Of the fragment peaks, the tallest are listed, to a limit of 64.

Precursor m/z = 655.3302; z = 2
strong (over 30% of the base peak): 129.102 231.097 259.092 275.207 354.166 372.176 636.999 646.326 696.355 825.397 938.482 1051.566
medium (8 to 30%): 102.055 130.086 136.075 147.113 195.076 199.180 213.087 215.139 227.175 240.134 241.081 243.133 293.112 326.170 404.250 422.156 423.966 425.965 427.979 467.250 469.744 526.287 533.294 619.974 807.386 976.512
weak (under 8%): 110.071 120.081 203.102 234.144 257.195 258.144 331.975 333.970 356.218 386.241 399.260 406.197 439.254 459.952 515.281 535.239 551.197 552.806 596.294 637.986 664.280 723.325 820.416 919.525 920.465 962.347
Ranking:
  EELLEYEEKK 0.99
Mass error: +0.7 ppm
Intensity explained: 79%
Bonds covered: 8 of 9
Source protein: Ubiquitin carboxyl-terminal hydrolase 5 (USP5, P45974)
Residues: 500-509
Protein's organism: Homo sapiens
Observed mass: 1308.646 Da
Peak identities:
- a1, 102.055
- y1-H2O, 129.102
- y1-NH3, 130.086
- imm. Y, 136.075
- y1, 147.113
- internal LL-CO, 199.180
- internal EL-CO, 215.139
- internal LL, 227.175
- a2, 231.097
- internal EK-H2O, 240.134
- b2-H2O, 241.081
- internal EL, 243.133
- y2-H2O, 257.195
- internal EK, 258.144
- b2, 259.092
- y2, 275.207
- internal EY, 293.112
- b3-H2O, 354.166
- internal ELL, 356.218
- b3, 372.176
- y3-H2O, 386.241
- y3, 404.250
- internal LEY, 406.197
- internal EYE, 422.156
- b4-H2O, 467.250
- y7++, 469.744
- y4-H2O, 515.281
- y8++, 526.287
- y4, 533.294
- internal LEYE, 535.239
- internal EYEE, 551.197
- b5-H2O, 596.294
- prec-H2O++, 646.326
- y5, 696.355
- y6-H2O, 807.386
- y6, 825.397
- y7-H2O, 920.465
- y7, 938.482
- y8, 1051.566

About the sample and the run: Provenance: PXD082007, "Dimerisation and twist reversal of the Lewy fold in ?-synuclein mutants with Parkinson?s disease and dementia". Derived from Homo sapiens. Sample details: material: brain; extract: sarkosyl-insoluble fraction; clinical group: Parkinson's disease; method: label-free LC-MS/MS, Q Exactive Plus. Digestion protease: trypsin. Fragmentation mode: HCD.